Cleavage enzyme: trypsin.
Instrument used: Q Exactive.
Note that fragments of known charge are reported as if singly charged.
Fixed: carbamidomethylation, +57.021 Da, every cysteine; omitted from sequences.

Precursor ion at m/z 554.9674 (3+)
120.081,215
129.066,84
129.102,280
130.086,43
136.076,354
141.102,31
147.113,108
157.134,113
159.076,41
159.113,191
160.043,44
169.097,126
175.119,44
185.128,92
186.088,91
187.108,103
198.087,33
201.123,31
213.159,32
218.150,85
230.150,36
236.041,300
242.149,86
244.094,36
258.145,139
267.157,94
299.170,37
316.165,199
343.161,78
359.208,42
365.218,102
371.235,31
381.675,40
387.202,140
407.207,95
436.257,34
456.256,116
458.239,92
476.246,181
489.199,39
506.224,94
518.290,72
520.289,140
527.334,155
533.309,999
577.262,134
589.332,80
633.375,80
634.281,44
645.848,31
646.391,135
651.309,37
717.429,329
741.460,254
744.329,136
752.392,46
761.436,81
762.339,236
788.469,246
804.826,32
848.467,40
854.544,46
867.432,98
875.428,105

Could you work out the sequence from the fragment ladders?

Precursor record: m/z 554.9674 | charge 3+ | neutral mass 1661.880 Da.

Start at 19.018 (water plus a proton) and follow the y series from the C-terminus:
y1 147.113: +128.095 = K
y2 218.150: +71.037 = A
y3 365.218: +147.068 = F
y4 436.257: +71.039 = A
y5 533.309: +97.052 = P
y6 646.391: +113.082 = L/I
y7 717.429: +71.038 = A
y8 788.469: +71.040 = A
Taking the last y ion from MH+ leaves 874.42 = a gap of unknown composition

b ladder, read from the N-terminal end, beginning with a proton (1.007):
b2 244.094: +243.087 = maybe D + Q, or E + N, or G + W; order not shown
b3 343.161: +99.067 = V
b4 506.224: +163.063 = Y
b5 577.262: +71.038 = A
b6 634.281: +57.019 = G
b7 762.339: +128.058 = Q
b8 875.428: +113.089 = L/I

Putting the steps together: <gap 243.087>VYAGQLAALPAFAK. This is not a full sequence. Mass does not tell L from I, so L stands for either.

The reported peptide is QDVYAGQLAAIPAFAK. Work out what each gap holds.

The gap of 243.087 is QD, calculated 243.086.
Its calculated mass is 1661.878 Da, and the precursor gives 1661.880.

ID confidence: very strong, 99%
Peak assignments: 533.309 y5, 136.076 Imm-Y, 717.429 y7, 129.102 y1-H2O, 788.469 y8, 762.339 b7, 120.081 Imm-F, 316.165 PAF internal, 387.202 PAFA internal, 744.329 b7-H2O, 646.391 y6, 577.262 b5, 169.097 PA internal, 157.134 LA-CO internal, 147.113 y1, 875.428 b8, 365.218 y3, 506.224 b4, 267.157 y5^2, 185.128 LA internal, 186.088 GQ internal, 242.149 QL internal, 218.150 y2, 129.066 AG internal, 343.161 b3, 634.281 b6, 130.086 y1-NH3, 489.199 b4-NH3, 299.170 GQL internal, 244.094 b2, 436.257 y4, 201.123 y2-NH3, 141.102 PA-CO internal